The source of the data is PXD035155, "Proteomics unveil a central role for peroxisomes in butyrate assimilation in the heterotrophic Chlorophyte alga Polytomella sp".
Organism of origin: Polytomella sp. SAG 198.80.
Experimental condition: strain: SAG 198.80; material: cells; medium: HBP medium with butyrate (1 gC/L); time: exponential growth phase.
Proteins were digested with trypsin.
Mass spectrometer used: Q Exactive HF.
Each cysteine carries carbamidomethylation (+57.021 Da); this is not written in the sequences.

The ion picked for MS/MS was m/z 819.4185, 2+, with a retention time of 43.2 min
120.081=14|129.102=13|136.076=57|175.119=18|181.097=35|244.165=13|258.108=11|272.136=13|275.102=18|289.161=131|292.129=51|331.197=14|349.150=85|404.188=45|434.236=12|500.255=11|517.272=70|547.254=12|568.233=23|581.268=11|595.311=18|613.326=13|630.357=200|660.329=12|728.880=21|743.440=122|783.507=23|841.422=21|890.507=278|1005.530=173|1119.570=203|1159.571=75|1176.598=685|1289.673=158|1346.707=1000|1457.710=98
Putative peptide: YQGLGNDFILIDNR
Probability correct: 99%
Modified residues: none | Molecular formula: C73H112N20O23 | Share of listed intensity explained: 91% | Bonds covered: 12 of 13 | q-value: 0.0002 | Protein match: diaminopimelate epimerase (PPAR00522_LOCUS17895, A0A7S0VFM3) | Location: 33-46 | Precursor neutral mass: 1636.822 Da
Peak identities: y_1 (175.12), y_2 (289.16), y_3 (404.19), y_4 (517.27), y_5 (630.36), y_6 (743.44), y_7 (890.51), y_8 (1005.53), y_9 (1119.57), y_10 (1176.60), y_11 (1289.67), y_12 (1346.71), b_2 (292.13), b_3 (349.15), y_2-NH3 (272.14), y_5-NH3 (613.33), y_10-NH3 (1159.57), y_13-H2O(2+) (728.88), b_2-NH3 (275.10), imm F (120.08), imm Y (136.08)